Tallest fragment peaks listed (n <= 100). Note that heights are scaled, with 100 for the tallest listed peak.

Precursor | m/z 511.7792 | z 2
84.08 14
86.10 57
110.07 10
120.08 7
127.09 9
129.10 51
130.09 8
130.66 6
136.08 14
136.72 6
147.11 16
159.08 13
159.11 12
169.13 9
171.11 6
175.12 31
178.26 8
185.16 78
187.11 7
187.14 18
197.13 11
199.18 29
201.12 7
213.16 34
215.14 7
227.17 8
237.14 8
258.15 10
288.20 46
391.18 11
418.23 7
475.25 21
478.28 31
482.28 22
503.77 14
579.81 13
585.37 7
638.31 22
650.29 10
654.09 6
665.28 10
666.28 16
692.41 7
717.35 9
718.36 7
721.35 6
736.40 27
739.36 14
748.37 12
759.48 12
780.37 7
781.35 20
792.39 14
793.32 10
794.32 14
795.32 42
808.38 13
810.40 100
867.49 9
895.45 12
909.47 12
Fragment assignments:
immonium K-NH3 84.08
immonium L/I 86.10
y1-H2O 129.10
y1-NH3 130.09
immonium Y 136.08
y1 147.11
a2 185.16
b2 213.16
y4 418.23
y5 475.25
y6 638.31
y7-H2O 721.35
y7 739.36
y8-H2O 792.39
y8 810.40
y9 909.47
Peptide call: IVATYGPSSK, 99%
PTMs: none
Molecular formula: C46H75N11O15
Theoretical neutral mass: 1021.5444 Da
Mass error: -0.6 ppm
Explained intensity: 43%
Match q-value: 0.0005
Measured neutral mass: 1021.544 Da
Order not fixed by the main ion series: P7-S9

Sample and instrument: enzyme=trypsin. The peptide ions were fragmented by HCD.